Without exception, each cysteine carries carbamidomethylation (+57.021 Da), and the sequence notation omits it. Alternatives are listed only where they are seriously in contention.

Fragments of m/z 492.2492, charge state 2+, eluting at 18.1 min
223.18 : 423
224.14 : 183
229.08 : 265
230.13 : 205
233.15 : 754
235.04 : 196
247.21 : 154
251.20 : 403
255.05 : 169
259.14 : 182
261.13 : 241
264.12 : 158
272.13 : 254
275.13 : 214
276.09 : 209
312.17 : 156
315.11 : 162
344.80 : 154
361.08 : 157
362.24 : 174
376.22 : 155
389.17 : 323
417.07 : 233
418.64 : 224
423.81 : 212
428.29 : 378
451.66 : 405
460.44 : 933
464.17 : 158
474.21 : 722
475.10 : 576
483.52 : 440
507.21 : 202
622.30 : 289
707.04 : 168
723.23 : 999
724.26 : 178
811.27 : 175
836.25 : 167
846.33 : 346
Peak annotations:
275.13,y2
376.22,y3
507.21,y4
622.30,y5
723.23,y6
836.25,y7
418.64,y7++
261.13,b2
233.15,a2
362.24,b3 or y6++
483.52,prec-H2O++
724.26,y6 isotope
Sequence: M(ox)LTDMTKK
ID confidence: 99%
Other possibilities: n/a
Modifications: oxidation on M1
Formula: C40H74N10O14S2
Calculated mass: 982.4827 Da
Mass error: +1.1 ppm
Matched intensity: 33%
Bond coverage: 6 of 7
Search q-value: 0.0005
Measured neutral mass: 982.484 Da

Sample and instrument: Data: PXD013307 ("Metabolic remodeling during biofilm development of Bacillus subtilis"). The origin of the sample is Bacillus subtilis subsp. subtilis NCIB 3610 = ATCC 6051 = DSM 10. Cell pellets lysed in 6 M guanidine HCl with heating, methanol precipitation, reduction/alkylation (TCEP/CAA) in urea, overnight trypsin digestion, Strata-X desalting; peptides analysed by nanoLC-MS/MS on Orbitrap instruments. Proteolysis was carried out with trypsin. MS/MS fragmentation: HCD. Fragment tolerance: 0.5 m/z.